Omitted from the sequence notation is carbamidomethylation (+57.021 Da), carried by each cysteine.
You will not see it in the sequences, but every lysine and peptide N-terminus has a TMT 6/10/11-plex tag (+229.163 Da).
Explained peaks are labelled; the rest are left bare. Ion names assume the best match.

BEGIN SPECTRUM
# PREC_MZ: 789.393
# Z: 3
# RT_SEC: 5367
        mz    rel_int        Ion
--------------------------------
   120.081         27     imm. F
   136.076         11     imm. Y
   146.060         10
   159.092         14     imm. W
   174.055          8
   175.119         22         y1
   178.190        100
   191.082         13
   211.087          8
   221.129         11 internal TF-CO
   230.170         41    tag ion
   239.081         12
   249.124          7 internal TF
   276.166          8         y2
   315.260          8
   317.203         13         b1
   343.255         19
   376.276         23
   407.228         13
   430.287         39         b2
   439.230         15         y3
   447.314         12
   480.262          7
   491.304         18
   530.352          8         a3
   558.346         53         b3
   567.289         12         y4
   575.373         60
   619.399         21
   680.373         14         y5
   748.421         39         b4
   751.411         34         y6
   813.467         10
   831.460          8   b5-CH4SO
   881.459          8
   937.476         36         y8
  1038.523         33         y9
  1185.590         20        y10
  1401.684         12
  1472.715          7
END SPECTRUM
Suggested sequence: SLQW(+3.99)M(+15.99)AGGTFTGEALQYTR (probable)
Molecular formula: C101[13C]4H161N26[15N]O33S
Monoisotopic mass: 2365.1575 Da
Intensity explained: 56%
Bond coverage: 13 of 18
Protein's organism: Homo sapiens

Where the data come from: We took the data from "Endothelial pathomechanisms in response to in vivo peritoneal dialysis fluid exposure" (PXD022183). Species: Homo sapiens. Cleaved with trypsin. The mass spectrometer used was Q Exactive, with HCD as the fragmentation method.